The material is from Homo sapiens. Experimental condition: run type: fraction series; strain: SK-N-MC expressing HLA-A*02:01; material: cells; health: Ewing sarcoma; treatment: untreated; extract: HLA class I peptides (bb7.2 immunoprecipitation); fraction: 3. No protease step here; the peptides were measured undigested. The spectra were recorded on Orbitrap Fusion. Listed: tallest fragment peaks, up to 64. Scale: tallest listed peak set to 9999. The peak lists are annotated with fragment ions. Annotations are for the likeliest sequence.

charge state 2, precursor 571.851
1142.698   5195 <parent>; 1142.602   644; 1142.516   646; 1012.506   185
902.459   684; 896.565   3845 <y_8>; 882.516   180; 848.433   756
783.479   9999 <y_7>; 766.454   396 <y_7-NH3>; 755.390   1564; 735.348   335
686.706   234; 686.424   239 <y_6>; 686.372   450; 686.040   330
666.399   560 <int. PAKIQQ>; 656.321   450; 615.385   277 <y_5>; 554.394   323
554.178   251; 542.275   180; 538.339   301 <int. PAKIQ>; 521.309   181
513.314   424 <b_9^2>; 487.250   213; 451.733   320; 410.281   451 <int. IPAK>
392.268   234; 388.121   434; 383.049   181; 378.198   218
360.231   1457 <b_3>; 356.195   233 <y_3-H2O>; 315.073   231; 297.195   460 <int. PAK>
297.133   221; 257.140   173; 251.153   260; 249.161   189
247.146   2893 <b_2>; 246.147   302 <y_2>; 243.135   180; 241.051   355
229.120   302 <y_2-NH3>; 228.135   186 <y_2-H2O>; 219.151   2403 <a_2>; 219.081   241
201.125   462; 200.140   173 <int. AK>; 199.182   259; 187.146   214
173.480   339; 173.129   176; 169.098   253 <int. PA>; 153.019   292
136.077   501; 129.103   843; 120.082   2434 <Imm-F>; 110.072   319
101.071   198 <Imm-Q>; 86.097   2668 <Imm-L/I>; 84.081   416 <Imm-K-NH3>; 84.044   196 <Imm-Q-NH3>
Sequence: FVIPAKIQQV
Confidence in the match: high, 99%
Lower-ranked matches: none found
Bond coverage: 6 of 9 | Source protein: Cytoplasmic dynein 2 heavy chain 1 (DYNC2H1, Q8NCM8) | Location: 594-603 | Protein's organism: Homo sapiens